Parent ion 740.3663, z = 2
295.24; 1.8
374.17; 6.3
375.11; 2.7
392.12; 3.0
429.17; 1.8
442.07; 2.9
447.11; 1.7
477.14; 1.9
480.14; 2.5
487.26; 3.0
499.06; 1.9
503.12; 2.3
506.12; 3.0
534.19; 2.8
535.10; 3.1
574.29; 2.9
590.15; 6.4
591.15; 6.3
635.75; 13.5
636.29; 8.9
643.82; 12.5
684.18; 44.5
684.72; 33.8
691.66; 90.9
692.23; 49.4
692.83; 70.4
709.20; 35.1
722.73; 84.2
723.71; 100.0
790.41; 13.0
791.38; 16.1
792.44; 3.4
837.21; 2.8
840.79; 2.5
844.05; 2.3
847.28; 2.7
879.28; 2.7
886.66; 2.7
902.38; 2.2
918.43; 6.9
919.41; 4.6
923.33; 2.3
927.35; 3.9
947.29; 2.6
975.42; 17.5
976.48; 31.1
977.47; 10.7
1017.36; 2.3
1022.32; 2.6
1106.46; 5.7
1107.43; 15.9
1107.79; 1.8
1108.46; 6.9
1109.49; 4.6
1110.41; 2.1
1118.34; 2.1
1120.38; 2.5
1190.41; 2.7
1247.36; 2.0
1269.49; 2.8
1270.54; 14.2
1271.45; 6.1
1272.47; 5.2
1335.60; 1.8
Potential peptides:
#1 LPYMGQSLNNAGSK, probability 0.90
Mods: none
Elemental formula: C63H102N18O21S
Calculated mass: 1478.7188 Da
Matched intensity: 20%
Neutral mass: 1478.718 Da
Fragment ions:
295.24; 1.8 unassigned
374.17; 6.3 b_3
375.11; 2.7 unassigned
392.12; 3.0 unassigned
429.17; 1.8 unassigned
442.07; 2.9 unassigned
447.11; 1.7 unassigned
477.14; 1.9 unassigned
480.14; 2.5 unassigned
487.26; 3.0 b_4-H2O
499.06; 1.9 unassigned
503.12; 2.3 unassigned
506.12; 3.0 unassigned
534.19; 2.8 a_5
535.10; 3.1 unassigned
574.29; 2.9 unassigned
590.15; 6.4 y_6
591.15; 6.3 unassigned
635.75; 13.5 y_12^2
636.29; 8.9 unassigned
643.82; 12.5 unassigned
684.18; 44.5 y_13^2
684.72; 33.8 unassigned
691.66; 90.9 unassigned
692.23; 49.4 unassigned
692.83; 70.4 unassigned
709.20; 35.1 unassigned
722.73; 84.2 unassigned
723.71; 100.0 unassigned
790.41; 13.0 y_8
791.38; 16.1 unassigned
792.44; 3.4 unassigned
837.21; 2.8 unassigned
840.79; 2.5 unassigned
844.05; 2.3 unassigned
847.28; 2.7 unassigned
879.28; 2.7 unassigned
886.66; 2.7 unassigned
902.38; 2.2 unassigned
918.43; 6.9 y_9
919.41; 4.6 y_9+i
923.33; 2.3 unassigned
927.35; 3.9 unassigned
947.29; 2.6 unassigned
975.42; 17.5 y_10
976.48; 31.1 a_9
977.47; 10.7 unassigned
1017.36; 2.3 unassigned
1022.32; 2.6 unassigned
1106.46; 5.7 y_11
1107.43; 15.9 unassigned
1107.79; 1.8 unassigned
1108.46; 6.9 unassigned
1109.49; 4.6 unassigned
1110.41; 2.1 unassigned
1118.34; 2.1 b_10
1120.38; 2.5 unassigned
1190.41; 2.7 unassigned
1247.36; 2.0 unassigned
1269.49; 2.8 y_12
1270.54; 14.2 unassigned
1271.45; 6.1 unassigned
1272.47; 5.2 unassigned
1335.60; 1.8 unassigned

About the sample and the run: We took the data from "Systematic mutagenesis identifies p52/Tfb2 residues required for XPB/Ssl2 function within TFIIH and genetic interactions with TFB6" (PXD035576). Material from Saccharomyces cerevisiae was analysed. Sample details: material: Rad3-protein A immunoprecipitate (TFIIH) from whole-cell extract; medium: CSM minus leucine; extract: IgG pull-down, TEV elution, trypsin digest. Proteins were subjected to digestion with trypsin. Acquisition was done on Orbitrap Eclipse. MS2 resolution: low (0.5 m/z tolerance).